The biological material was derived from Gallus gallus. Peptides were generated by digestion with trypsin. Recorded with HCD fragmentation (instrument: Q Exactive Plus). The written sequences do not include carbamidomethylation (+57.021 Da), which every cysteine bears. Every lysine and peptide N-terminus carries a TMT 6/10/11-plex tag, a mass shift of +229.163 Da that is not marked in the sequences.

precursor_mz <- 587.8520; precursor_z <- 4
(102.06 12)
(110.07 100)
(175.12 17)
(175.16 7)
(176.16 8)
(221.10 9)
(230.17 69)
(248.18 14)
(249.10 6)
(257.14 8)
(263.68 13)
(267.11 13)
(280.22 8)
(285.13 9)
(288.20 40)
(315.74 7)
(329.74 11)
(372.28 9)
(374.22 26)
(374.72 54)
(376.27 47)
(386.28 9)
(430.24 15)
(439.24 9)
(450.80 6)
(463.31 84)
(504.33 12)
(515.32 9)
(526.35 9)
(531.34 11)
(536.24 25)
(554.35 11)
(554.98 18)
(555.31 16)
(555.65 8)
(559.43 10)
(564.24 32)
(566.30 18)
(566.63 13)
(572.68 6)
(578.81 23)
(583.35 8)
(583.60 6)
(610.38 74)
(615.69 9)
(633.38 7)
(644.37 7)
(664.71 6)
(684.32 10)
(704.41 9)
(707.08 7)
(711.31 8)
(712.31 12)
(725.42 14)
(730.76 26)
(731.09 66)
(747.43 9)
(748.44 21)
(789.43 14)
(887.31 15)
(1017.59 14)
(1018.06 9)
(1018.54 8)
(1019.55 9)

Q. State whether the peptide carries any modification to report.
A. Modifications to report: none.

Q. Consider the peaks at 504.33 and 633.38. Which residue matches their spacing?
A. For a gap of 129.05, the match is glutamate (E), with residue mass 129.04.

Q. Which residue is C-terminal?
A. The residue is lysine (K).

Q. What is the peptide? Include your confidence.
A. KAIEEEEKAEGAK
How sure: firm

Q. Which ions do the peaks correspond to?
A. [(230.17, "intact tag"), (376.27, "y1+"), (789.43, "y10++"), (102.06, "imm. E"), (504.33, "y3+"), (531.34, "y6++"), (329.74, "b2++"), (559.43, "a1+"), (704.41, "y5+"), (515.32, "b5++"), (615.69, "b10+++"), (386.28, "b3++"), (583.35, "p-H2O++++"), (644.37, "b7++"), (633.38, "y4+"), (583.60, "p-NH3++++"), (450.80, "b4++"), (572.68, "b9+++")]

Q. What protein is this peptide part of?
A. Phosphodiesterase (PDE3B, A0A8V0ZTR9), residues 1062 to 1074 (not unique: other genes encoding it, 1).